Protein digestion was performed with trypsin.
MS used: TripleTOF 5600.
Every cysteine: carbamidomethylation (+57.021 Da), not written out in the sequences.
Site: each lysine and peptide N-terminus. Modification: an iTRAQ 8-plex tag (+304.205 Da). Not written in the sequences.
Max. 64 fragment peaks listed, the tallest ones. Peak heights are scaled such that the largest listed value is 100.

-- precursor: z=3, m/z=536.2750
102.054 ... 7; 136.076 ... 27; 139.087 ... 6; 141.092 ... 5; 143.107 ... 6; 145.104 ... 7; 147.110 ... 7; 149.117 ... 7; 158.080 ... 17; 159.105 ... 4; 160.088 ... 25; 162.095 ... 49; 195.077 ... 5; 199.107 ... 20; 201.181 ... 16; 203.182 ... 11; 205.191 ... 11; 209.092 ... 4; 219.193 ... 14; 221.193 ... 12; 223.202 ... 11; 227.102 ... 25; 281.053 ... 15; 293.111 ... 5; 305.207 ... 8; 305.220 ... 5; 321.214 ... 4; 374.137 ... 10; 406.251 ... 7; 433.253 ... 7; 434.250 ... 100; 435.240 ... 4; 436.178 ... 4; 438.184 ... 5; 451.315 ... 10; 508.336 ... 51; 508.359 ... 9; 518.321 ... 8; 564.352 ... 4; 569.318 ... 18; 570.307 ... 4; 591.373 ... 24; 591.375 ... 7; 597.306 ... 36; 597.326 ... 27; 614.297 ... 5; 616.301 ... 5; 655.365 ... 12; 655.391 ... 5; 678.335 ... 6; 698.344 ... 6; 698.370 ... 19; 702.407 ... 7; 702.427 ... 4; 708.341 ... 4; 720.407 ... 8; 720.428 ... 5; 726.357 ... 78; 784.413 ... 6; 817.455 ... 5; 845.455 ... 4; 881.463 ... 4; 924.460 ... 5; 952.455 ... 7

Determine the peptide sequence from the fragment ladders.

The neutral mass calculated from the precursor m/z 536.2750 and charge 3+ is 1605.803 Da.

y series from the C-terminal end, starting value H2O + H+ (19.018):
y1 451.315: +432.297 = K(+304.21)
y2 508.336: +57.021 = G
y3 655.365: +147.029 = M(+15.99)
y4 784.413: +129.048 = E
y5 881.463: +97.050 = P
Delta (MH+ - last y): 725.35 = unidentified residues

Series: b; read from: N-terminus; start: a proton (1.007):
b1 434.250: +433.243 = E with the terminal +304.21
b2 597.306: +163.056 = Y
b3 726.357: +129.051 = E
b5 952.455: +226.098 = possibly E + P
Delta (MH+ - H2O - last b): 636.34 = unidentified residues

Assigned peptide EYEPEM(+15.99)GK, theoretical mass 1605.817 Da.

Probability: 99%
Fragment matches:
451.315	y1 +K
508.336	y2 +G
655.365	y3 +M(+15.99)
784.413	y4 +E
881.463	y5 +P
434.250	b1 +E
597.306	b2 +Y
726.357	b3 +E
952.455	b5 +PE
591.373	y3-CH4SO
708.341	b3-H2O
406.251	a1
569.318	a2
698.370	a3
924.460	a5
199.107	internal EP-CO
209.092	internal EP-H2O
227.102	internal EP
293.111	internal YE
374.137	internal PEM(+15.99)
102.054	imm E
136.076	imm Y